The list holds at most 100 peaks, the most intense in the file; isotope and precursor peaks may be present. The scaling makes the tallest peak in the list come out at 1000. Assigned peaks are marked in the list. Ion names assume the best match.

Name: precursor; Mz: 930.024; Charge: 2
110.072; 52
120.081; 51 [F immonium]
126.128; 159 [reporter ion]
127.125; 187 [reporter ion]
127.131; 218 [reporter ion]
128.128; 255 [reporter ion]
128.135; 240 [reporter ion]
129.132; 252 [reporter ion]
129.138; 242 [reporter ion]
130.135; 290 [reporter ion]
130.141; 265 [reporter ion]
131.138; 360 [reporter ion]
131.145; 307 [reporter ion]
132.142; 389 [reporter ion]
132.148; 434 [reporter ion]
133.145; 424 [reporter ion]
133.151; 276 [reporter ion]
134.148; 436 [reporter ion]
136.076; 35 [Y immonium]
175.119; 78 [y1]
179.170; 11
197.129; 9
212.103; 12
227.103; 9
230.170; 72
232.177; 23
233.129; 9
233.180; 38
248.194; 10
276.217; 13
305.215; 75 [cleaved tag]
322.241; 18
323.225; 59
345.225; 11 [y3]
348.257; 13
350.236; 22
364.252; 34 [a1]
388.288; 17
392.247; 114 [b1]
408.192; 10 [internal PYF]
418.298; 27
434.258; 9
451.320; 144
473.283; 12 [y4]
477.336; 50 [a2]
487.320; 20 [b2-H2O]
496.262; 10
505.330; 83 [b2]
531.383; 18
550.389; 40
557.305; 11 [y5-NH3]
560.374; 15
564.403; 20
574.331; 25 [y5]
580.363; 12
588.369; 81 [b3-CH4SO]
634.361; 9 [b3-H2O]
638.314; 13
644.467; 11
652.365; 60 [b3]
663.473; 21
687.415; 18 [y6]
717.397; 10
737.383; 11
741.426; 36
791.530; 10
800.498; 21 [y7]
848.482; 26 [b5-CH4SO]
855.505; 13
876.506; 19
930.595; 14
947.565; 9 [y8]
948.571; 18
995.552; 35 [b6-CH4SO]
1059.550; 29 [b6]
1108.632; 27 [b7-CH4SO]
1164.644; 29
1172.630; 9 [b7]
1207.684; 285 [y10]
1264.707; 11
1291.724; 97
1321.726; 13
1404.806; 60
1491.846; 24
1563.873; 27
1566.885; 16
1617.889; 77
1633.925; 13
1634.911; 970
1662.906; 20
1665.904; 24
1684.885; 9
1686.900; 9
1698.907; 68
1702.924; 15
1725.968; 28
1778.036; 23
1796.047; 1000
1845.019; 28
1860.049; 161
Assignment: [+304.2071]-SLM[+15.9949]PYFLLTQAVR
Estimated probability: 0.99
Formula: C80[13C]7H140N18[15N]2O22S
Bonds covered: 10 of 12
Organism: Python bivittatus
Neutral mass: 1858.033 Da
Order taken from the database: P4-Y5, A11-V12

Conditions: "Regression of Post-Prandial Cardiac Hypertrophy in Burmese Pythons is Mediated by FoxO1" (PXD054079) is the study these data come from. This one is from Python bivittatus. Sample conditions: material: heart ventricle tissue; mixed: pooled feeding timepoints (TMT multiplex). The proteins had been digested by trypsin. The peptides were measured on Q Exactive HF-X. Fragment m/z values are singly charged equivalents where a charge could be assigned, and as recorded otherwise.